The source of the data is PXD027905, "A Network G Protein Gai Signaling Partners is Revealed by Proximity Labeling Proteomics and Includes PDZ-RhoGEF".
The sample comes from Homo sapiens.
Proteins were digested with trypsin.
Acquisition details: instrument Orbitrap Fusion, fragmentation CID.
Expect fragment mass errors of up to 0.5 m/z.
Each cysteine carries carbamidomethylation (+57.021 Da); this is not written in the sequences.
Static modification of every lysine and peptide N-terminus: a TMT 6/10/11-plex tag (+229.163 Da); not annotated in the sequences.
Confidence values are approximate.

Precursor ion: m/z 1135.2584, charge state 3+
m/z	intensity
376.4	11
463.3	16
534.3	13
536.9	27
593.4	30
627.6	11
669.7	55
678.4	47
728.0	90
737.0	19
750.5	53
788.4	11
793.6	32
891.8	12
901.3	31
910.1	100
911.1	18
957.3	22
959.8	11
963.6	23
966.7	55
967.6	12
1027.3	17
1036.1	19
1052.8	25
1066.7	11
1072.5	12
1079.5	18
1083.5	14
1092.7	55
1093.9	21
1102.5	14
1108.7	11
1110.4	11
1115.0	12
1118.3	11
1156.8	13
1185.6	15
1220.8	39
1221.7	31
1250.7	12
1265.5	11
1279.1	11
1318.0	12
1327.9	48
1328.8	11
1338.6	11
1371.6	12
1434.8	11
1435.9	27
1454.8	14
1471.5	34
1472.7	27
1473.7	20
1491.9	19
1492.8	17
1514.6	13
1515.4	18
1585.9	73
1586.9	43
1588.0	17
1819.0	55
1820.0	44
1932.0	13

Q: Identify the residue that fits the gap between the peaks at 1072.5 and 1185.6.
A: Spacing 113.1 -> leucine or isoleucine (L/I), residue mass 113.1.

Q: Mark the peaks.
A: 376.4 y1 +K | 463.3 y2 +S | 534.3 y3 +A | 750.5 y5 +SE | 963.6 y7 +NV | 1220.8 y9 +QE | 1434.8 y11 +TL | 1491.9 y12 +G | 1819.0 y15 +PTE | 910.1 y15++ | 1932.0 y16 +L | 966.7 y16++ | 1066.7 y18++ +TV | 1110.4 y19++ +S | 788.4 b4 | 1072.5 b7 +LGN | 536.9 b7++ | 1185.6 b8 +L | 593.4 b8++ | 737.0 b11++ +STV | 1585.9 b12 +L | 793.6 b12++ | 957.3 b15++ +PTE | 1036.1 b17++ +GT | 1156.8 b19++ +LQ | 1327.9 b22++ +ENV | 1371.6 b23++ +S | 1435.9 b24++ +E | 1471.5 b25++ +A | 1027.3 b17-H2O++ | 1092.7 y8 or b18++ | 1454.8 y25++ or b11-H2O | 1221.7 y9 isotope | 1492.8 y12 isotope | 1586.9 b12 isotope | 1820.0 y15 isotope

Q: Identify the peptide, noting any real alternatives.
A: EHEYLGNLSTVLPTEGTLQENVSEASK
Confidence: firm

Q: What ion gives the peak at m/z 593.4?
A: The peak at m/z 593.4 is the ion b8++, which here means the first 8 residues (EHEYLGNL), charge 2+.

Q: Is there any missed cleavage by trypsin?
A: The peptide contains none.

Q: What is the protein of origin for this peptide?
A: Reticulon-4 (RTN4, Q9NQC3), residues 248 to 274.

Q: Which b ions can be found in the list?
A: b4, b7, b8, b11, b12, b15, b17, b19, b22, b23, b24 and b25.